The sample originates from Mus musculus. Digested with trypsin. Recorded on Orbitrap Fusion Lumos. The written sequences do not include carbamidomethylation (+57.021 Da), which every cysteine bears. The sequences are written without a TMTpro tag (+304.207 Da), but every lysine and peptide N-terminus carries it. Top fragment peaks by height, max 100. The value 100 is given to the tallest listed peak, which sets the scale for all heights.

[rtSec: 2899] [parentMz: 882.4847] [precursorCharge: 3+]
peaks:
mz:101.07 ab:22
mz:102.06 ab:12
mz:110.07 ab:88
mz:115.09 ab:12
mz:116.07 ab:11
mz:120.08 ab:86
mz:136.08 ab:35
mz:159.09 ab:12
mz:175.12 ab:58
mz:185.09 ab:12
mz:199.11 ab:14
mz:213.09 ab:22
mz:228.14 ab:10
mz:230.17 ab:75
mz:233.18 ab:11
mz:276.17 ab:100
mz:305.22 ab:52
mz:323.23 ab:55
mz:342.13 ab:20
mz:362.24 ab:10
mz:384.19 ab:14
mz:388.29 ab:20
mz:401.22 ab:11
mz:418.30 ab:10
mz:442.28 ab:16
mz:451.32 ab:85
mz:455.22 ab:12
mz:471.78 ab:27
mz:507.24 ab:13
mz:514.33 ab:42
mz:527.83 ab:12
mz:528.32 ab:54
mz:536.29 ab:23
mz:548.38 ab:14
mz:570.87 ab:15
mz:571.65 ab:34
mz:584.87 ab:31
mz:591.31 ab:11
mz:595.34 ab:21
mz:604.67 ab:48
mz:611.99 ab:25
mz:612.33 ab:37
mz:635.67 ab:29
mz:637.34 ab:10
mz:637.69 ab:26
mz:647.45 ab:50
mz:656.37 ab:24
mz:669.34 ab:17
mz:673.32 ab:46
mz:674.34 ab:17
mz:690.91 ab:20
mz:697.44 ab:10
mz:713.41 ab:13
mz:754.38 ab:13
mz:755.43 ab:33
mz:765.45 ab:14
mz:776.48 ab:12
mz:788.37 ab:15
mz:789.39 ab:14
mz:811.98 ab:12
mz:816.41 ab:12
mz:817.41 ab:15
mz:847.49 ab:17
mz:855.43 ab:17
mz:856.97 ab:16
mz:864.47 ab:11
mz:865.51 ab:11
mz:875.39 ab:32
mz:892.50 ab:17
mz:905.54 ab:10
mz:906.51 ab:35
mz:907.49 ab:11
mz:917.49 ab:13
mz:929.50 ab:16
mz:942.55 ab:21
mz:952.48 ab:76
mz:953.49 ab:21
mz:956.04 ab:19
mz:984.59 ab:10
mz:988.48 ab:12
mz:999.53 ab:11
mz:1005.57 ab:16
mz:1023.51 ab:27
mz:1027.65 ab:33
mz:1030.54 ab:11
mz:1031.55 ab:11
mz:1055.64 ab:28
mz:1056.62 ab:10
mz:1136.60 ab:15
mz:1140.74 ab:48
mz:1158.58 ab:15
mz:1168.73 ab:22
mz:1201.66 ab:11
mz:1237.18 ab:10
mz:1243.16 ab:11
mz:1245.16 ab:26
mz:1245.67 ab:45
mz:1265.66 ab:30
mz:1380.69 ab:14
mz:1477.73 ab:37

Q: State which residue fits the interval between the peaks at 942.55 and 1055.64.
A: The match is leucine or isoleucine (L/I): gap 113.09, residue mass 113.08.

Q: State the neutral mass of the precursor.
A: Computed: 2644.432 Da. Method: (m/z − 1.00728) × 3.

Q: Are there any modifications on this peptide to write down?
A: No modification to report.

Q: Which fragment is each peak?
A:
| m/z | ion |
|---|---|
| 102.06 | imm E |
| 136.08 | imm Y |
| 175.12 | y1 |
| 276.17 | y2 |
| 305.22 | cleaved tag |
| 342.13 | int(PDE) |
| 362.24 | b1 |
| 455.22 | int(IPDE) |
| 471.78 | b6(2+) |
| 528.32 | b7(2+) |
| 584.87 | b8(2+) |
| 591.31 | y5 |
| 690.91 | b10(2+) |
| 697.44 | b4-NH3 |
| 754.38 | y6 |
| 755.43 | b11(2+) |
| 811.98 | b12(2+) |
| 847.49 | b13(2+) |
| 855.43 | y7 |
| 942.55 | b6 |
| 952.48 | y8 |
| 1023.51 | y9 |
| 1027.65 | a7 |
| 1055.64 | b7 |
| 1136.60 | y10 |
| 1140.74 | a8 |
| 1168.73 | b8 |
| 1265.66 | y11 |
| 1477.73 | y13 |

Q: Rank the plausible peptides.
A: GRPVPMLIPDELAPTYSLDTR [very strong, 99%]
Probably mixed in: GFCFITFKEEEPVK [z=3] - y1 451.32, y3 647.45, b3 669.34, b4 816.41, y5 905.54, b5 929.50, b6 1030.54